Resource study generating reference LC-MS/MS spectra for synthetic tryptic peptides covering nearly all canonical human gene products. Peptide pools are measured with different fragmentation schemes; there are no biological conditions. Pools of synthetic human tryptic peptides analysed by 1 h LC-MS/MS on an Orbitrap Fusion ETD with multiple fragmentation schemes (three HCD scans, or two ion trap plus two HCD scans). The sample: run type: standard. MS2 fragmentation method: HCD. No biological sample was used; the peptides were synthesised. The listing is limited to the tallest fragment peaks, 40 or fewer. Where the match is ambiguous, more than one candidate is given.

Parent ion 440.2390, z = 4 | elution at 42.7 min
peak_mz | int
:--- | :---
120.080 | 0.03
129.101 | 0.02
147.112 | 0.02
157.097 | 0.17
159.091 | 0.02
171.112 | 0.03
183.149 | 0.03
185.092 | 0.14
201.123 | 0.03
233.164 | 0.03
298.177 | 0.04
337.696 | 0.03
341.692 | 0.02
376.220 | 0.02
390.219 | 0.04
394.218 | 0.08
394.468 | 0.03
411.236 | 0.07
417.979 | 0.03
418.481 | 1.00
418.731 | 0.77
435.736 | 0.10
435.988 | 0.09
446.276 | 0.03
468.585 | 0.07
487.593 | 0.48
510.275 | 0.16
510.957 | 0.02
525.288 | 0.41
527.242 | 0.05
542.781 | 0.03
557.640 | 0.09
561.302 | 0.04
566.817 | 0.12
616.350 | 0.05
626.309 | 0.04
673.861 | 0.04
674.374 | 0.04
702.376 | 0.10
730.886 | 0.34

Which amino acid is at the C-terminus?
Lysine (K)

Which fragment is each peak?
y_1 +K = 147.112, y_3 +IW = 446.276, y_4 +D = 561.302, y_5^2 +L = 337.696, y_8^2 +HAH = 510.275, y_9^2 +L = 566.817, y_10^2 +V = 616.350, y_10^3 = 411.236, y_11^2 +D = 673.861, y_12^2 +G = 702.376, y_12^3 = 468.585, y_13^2 +G = 730.886, y_13^3 = 487.593, y_14^3 +L = 525.288, y_14^4 = 394.218, y_15^3 +P = 557.640, y_15^4 = 418.481, b_2 +SP = 185.092, b_3 +L = 298.177, b_6 +GGD = 527.242, b_7 +V = 626.309, b_11^2 = 542.781, y_1-18 = 129.101, a_2 = 157.097, precursor-18^4 = 435.736, int(LG) = 171.112, imm(W) = 159.091, y_14^4 M+1 = 394.468, y_15^4 M+1 = 418.731, precursor-18^4 M+1 = 435.988

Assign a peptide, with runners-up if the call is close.
SPLGGDVLHAHLDIWK
Match probability: 0.99